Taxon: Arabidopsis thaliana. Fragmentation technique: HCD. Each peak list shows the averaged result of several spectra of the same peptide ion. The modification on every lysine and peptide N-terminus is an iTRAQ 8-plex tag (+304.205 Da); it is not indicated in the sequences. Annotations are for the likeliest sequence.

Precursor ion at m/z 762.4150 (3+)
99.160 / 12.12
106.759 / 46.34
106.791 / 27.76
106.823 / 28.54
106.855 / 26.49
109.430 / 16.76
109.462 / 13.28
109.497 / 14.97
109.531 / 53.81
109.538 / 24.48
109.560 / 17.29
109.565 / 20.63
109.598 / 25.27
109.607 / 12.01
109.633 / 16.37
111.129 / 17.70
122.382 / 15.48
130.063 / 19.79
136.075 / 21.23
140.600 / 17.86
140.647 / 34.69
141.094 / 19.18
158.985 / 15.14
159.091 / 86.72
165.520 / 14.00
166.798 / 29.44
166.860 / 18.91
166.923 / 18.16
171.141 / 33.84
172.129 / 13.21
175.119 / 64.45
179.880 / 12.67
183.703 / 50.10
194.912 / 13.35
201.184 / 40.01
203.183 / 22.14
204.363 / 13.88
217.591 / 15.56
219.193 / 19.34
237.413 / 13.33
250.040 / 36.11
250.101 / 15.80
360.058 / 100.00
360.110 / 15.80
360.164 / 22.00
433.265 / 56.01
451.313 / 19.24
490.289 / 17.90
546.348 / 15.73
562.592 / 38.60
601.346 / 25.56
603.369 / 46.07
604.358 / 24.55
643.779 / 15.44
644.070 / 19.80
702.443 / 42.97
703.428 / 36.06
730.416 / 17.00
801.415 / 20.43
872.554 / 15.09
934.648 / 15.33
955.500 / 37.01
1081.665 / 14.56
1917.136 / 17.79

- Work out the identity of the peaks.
  175.119 → y1
601.346 → y5
801.415 → y7
955.500 → y9
433.265 → b1
546.348 → b2
603.369 → b3
702.443 → b4
872.554 → b6
159.091 → immonium W

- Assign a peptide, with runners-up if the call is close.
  {"QIGVIGWGSQGPAQ(deam)AQNLR": 0.90, "QIGVIGWGSQGPAQAQ(deam)NLR": 0.05}

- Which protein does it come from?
  Ketol-acid reductoisomerase, chloroplastic (At3g58610, Q05758), residues 121 to 139.

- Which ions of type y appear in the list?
  y1, y5, y7 and y9.

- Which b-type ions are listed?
  b1, b2, b3, b4 and b6.